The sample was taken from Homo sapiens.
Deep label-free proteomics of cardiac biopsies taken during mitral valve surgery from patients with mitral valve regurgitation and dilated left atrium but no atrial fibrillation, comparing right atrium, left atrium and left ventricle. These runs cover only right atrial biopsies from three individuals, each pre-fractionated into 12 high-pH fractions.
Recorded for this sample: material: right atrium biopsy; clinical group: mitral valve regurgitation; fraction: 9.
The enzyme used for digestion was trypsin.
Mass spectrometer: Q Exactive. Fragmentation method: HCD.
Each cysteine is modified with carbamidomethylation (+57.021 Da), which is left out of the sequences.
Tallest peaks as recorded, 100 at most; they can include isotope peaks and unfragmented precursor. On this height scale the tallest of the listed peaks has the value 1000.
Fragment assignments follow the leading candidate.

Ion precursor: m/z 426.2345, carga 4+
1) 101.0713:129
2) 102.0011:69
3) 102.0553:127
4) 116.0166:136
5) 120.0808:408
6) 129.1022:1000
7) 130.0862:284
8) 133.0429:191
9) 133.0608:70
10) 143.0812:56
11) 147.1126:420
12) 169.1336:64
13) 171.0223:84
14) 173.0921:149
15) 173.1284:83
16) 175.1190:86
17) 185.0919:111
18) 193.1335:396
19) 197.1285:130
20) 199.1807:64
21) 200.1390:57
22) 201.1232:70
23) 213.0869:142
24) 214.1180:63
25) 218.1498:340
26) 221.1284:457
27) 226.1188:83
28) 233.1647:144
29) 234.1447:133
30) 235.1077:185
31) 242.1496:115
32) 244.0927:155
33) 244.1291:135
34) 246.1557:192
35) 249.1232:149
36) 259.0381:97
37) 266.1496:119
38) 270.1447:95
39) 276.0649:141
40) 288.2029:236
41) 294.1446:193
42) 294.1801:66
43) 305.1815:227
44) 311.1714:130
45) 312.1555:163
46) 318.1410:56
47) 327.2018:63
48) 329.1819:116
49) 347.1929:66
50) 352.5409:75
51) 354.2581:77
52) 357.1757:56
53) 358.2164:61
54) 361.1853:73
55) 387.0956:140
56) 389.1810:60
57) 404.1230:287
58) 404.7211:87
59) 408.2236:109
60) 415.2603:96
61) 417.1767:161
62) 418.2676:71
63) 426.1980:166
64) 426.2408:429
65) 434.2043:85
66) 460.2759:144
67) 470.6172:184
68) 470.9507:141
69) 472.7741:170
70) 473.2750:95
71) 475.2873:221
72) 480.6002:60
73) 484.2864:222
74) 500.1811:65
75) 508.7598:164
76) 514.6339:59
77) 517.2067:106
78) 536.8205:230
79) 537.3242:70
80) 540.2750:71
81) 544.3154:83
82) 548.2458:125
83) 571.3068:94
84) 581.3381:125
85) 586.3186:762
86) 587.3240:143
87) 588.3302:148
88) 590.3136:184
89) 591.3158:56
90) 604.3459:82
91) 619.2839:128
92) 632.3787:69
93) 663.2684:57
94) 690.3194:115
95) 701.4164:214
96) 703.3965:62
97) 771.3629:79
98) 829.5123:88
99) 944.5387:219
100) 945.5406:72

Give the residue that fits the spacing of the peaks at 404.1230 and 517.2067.
The match is leucine or isoleucine (L/I): gap 113.0837, residue mass 113.0841.

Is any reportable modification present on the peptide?
Yes, namely deamidation on N7.

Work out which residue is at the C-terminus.
The residue is lysine (K).

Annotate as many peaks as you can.
147.1126 -> y1 +K, 218.1498 -> y2 +A, 347.1929 -> y3 +E, 460.2759 -> y4 +L, 588.3302 -> y5 +Q, 701.4164 -> y6 +I, 829.5123 -> y7 +K, 415.2603 -> y7^2, 944.5387 -> y8 +N(+0.98), 472.7741 -> y8^2, 536.8205 -> y9^2 +K, 358.2164 -> y9^3, 514.6339 -> y13^3, 276.0649 -> b2 +CD, 404.1230 -> b3 +Q, 517.2067 -> b4 +L, 129.1022 -> y1-H2O, 130.0862 -> y1-NH3, 200.1390 -> y2-H2O, 201.1232 -> y2-NH3, 329.1819 -> y3-H2O, 571.3068 -> y5-NH3, 387.0956 -> b3-NH3, 500.1811 -> b4-NH3, 133.0429 -> a1, 357.1757 -> internal DQL, 101.0713 -> Q immonium, 102.0553 -> E immonium, 473.2750 -> y8^2 iso1, 537.3242 -> y9^2 iso1, 945.5406 -> y8 iso1

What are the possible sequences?
1. CDQLIKN(+0.98)KIQLEAK (99%)

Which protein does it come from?
Myosin-6 (MYH6, P13533), residues 907 to 920; number of other genes with the same peptide: 1.

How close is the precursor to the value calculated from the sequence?
The theoretical value, m/z 426.2356, yields a relative error of -2.5 ppm.